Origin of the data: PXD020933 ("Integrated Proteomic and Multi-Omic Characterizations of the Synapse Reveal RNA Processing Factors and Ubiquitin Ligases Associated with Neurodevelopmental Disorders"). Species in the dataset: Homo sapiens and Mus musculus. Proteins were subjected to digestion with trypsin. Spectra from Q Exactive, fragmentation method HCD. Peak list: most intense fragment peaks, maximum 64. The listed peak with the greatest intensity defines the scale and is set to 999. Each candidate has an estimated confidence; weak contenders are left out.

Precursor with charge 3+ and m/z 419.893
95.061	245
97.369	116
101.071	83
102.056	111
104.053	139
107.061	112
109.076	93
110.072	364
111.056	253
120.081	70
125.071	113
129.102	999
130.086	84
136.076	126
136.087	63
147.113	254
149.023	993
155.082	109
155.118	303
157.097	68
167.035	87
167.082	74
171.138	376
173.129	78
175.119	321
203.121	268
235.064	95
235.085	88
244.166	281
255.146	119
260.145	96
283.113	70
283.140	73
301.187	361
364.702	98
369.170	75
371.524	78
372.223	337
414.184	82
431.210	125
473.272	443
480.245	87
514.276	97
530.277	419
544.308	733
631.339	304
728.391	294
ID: VMKGNPSATAGPK
How sure: very strong
Calculated mass: 1256.6547 Da
Share of listed intensity explained: 53%
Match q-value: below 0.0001
Neutral mass: 1256.657 Da
Stretches of unproven order: V1-M2, K3-N5
Annotation: imm. M (104.053), y1-H2O (129.102), y1-NH3 (130.086), y1 (147.113), int GP (155.082), a2 (203.121), y2 (244.166), int MK (260.145), y3 (301.187), y8++ (364.702), y4 (372.223), int MKGN (431.210), y5 (473.272), y11++ (514.276), b5 (530.277), y6 (544.308), y7 (631.339), y8 (728.391)